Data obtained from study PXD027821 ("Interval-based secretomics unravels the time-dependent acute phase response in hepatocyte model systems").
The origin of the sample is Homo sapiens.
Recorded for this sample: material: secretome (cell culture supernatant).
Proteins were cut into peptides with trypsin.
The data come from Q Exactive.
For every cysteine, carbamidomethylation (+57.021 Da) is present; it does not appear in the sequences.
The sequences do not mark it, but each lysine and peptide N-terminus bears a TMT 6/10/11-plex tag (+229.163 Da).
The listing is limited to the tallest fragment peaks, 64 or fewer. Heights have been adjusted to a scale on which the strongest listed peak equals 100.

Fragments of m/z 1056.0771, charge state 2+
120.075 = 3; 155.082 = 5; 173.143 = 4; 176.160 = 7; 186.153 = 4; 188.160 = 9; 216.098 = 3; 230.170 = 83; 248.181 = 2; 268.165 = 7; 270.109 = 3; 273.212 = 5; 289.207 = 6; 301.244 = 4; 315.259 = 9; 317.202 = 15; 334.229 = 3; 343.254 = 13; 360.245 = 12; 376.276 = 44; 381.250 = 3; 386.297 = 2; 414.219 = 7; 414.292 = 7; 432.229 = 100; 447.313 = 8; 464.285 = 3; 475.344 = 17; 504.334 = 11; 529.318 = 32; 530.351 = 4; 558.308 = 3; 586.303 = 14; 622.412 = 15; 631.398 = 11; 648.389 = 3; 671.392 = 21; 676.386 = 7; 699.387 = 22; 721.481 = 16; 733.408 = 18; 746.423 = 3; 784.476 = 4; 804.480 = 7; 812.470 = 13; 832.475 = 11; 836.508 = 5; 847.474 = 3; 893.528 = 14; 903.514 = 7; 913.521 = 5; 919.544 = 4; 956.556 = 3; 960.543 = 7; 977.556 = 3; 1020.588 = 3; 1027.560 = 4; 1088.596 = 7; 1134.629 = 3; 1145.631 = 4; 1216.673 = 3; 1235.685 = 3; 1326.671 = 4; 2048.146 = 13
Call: SDPGLLTNTM(ox)DVFVK (prob. 99%)
Mods: oxidation on M10
Elemental formula: C88[13C]8H157N19[15N]2O29S
Calculated mass: 2110.1386 Da
Mass error: +0.5 ppm
Matched intensity: 62%
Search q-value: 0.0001
Source protein: DNA-dependent protein kinase catalytic subunit (PRKDC, P78527)
Residues: 3993-4007
Neutral mass: 2110.140 Da
Assignments:
m/z 155.082: internal PG
m/z 216.098: internal TN
m/z 230.170: tag ion
m/z 268.165: internal PGL
m/z 270.109: internal DPG
m/z 289.207: a1
m/z 317.202: b1
m/z 376.276: y1
m/z 381.250: internal PGLL
m/z 414.219: b2-H2O
m/z 432.229: b2
m/z 475.344: y2
m/z 558.308: a4
m/z 586.303: b4
m/z 622.412: y3
m/z 671.392: a5
m/z 699.387: b5
m/z 721.481: y4
m/z 784.476: a6
m/z 812.470: b6
m/z 836.508: y5
m/z 913.521: b7
m/z 919.544: y6-CH4SO
m/z 1020.588: y7-CH4SO
m/z 1027.560: b8
m/z 1134.629: y8-CH4SO
m/z 1235.685: y9-CH4SO
m/z 1326.671: b11-CH4SO